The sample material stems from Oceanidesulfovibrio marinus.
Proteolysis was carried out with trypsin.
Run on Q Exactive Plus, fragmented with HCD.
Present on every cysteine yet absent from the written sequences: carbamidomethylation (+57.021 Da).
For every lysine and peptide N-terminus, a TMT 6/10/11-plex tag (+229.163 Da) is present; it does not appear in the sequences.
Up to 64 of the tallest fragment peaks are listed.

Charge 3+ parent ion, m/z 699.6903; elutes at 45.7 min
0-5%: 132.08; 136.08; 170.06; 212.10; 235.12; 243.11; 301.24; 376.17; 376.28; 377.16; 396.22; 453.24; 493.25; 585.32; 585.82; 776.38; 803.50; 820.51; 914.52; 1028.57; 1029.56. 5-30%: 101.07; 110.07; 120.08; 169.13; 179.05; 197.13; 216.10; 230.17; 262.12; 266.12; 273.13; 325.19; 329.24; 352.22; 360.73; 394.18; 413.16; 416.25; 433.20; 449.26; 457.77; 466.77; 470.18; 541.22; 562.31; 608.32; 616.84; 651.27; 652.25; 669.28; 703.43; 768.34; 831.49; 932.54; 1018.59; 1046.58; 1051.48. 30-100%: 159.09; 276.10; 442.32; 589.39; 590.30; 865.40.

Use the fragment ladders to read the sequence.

Taking the precursor at m/z 699.6903 with its charge of 3+, we get a neutral mass of 2096.049 Da.

The y series goes from the C-terminus, and its starting value is water plus a proton (19.018):
y1 179.05: +160.03 = C(+57.02)
y2 276.10: +97.05 = P
y3 413.16: +137.06 = H
y4 470.18: +57.02 = G
y5 541.22: +71.04 = A
y6 669.28: +128.06 = Q
y7 768.34: +99.06 = V
y8 865.40: +97.06 = P
y9 1051.48: +186.08 = W
Remaining mass between the last y ion and MH+: 1045.58 = an unresolved gap

The b ladder begins at 1.007 (a proton) and is read from the N-terminus:
b1 329.24: +328.23 = V with the terminal +229.16
b2 442.32: +113.08 = L/I
b3 589.39: +147.07 = F
b4 703.43: +114.04 = N
b5 831.49: +128.06 = Q
b6 932.54: +101.05 = T
b7 1046.58: +114.04 = N

Peptide match VLFNQTNWPVQAGHPC; calc. mass 2096.046 Da. The ladders do not distinguish L from I.

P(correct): 99%
Assignments: 101.07 (imm Q), 110.07 (imm H), 120.08 (imm F), 159.09 (imm W), 169.13 (internal PV-CO), 179.05 (y1), 197.13 (internal PV), 216.10 (internal TN), 230.17 (cleaved tag), 235.12 (internal HP), 243.11 (internal NQ), 262.12 (internal FN), 266.12 (internal AGH), 276.10 (y2), 301.24 (a1), 325.19 (internal PVQ), 329.24 (b1), 394.18 (internal QAGH), 396.22 (internal PVQA), 413.16 (y3), 433.20 (y8^2), 442.32 (b2), 453.24 (internal PVQAG), 470.18 (y4), 541.22 (y5), 589.39 (b3), 590.30 (internal PVQAGH), 652.25 (y6-NH3), 669.28 (y6), 703.43 (b4), 768.34 (y7), 803.50 (a5), 831.49 (b5), 865.40 (y8), 914.52 (b6-H2O), 932.54 (b6), 1018.59 (a7), 1028.57 (b7-H2O), 1029.56 (b7-NH3), 1046.58 (b7), 1051.48 (y9)